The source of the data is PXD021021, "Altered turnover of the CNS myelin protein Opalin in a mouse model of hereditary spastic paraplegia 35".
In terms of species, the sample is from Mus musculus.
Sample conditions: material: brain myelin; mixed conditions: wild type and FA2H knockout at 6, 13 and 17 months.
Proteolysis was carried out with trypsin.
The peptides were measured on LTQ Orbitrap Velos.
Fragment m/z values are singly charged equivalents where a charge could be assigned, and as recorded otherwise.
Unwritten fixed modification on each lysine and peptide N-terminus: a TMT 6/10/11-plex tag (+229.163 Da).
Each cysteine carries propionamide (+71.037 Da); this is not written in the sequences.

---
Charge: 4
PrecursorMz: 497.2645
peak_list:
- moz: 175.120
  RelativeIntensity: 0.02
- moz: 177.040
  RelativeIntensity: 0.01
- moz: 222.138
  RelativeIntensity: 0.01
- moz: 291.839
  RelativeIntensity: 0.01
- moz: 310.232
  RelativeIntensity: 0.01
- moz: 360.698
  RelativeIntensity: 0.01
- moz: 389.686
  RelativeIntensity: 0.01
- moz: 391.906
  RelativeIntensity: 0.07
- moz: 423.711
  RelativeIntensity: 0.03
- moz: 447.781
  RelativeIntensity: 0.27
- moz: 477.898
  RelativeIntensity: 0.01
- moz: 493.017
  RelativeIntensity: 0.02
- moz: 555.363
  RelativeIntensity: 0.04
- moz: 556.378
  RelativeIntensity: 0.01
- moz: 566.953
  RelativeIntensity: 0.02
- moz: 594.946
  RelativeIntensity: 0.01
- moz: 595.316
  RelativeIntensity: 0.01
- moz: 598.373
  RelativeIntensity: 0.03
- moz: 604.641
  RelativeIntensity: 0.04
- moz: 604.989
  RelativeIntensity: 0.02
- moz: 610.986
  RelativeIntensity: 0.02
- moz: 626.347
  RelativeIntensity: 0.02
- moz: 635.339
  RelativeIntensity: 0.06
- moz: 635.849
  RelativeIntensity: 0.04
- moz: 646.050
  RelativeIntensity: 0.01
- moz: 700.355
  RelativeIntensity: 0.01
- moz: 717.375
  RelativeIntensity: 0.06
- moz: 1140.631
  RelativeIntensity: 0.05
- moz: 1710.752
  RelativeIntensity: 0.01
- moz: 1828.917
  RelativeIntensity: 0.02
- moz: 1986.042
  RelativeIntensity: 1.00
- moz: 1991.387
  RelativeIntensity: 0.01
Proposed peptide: TRDDEPTCGRPLGIR (0.90)
Chemical formula: C79[13C]4H141N26[15N]O27S
Mass error: -1.3 ppm
Matched intensity: 70%
Bonds covered: 5 of 14
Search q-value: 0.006
Protein match: Adipocyte plasma membrane-associated protein (Apmap, Q9D7N9)
Protein positions: 141-155
Taxon: Mus musculus
Neutral mass: 1985.029 Da
Order not fixed by the main ion series: T1-D4, P6-R10, P11-G13
Matched peaks:
| m/z | ion |
|---|---|
| 175.120 | y1 |
| 555.363 | y5 |
| 1140.631 | y10 |
| 635.339 | y11^2+ |
| 717.375 | b4 |
| 423.711 | b5^2+ |
| 477.898 | b10^3+ |
| 566.953 | b13^3+ |
| 604.641 | b14^3+ |
| 626.347 | y11-18^2+ |
| 700.355 | b4-17 |
| 493.017 | precursor-17^4+ |
| 1986.042 | precursor |